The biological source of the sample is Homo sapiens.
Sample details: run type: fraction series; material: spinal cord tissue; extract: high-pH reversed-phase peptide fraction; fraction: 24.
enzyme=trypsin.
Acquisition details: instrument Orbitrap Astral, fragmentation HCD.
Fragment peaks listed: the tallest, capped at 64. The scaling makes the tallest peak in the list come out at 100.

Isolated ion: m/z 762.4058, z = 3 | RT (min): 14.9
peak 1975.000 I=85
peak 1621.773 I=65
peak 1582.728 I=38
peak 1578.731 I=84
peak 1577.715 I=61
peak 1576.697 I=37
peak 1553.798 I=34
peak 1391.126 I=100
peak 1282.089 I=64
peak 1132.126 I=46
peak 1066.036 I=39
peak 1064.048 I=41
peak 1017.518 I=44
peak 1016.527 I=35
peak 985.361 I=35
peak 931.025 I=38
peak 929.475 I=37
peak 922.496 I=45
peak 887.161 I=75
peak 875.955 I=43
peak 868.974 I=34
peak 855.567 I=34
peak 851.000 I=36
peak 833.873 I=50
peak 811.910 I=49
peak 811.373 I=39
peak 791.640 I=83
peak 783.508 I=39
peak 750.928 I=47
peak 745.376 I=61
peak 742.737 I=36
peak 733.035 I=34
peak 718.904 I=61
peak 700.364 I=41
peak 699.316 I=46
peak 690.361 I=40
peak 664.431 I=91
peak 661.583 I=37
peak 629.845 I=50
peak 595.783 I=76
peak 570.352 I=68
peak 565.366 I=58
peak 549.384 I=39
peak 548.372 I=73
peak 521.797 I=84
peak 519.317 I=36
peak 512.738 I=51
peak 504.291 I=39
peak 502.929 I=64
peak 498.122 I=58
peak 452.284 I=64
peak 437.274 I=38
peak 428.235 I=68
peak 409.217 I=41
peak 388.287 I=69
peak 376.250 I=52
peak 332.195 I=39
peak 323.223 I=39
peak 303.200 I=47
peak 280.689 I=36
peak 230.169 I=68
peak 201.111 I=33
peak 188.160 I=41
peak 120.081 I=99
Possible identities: no peptide assigned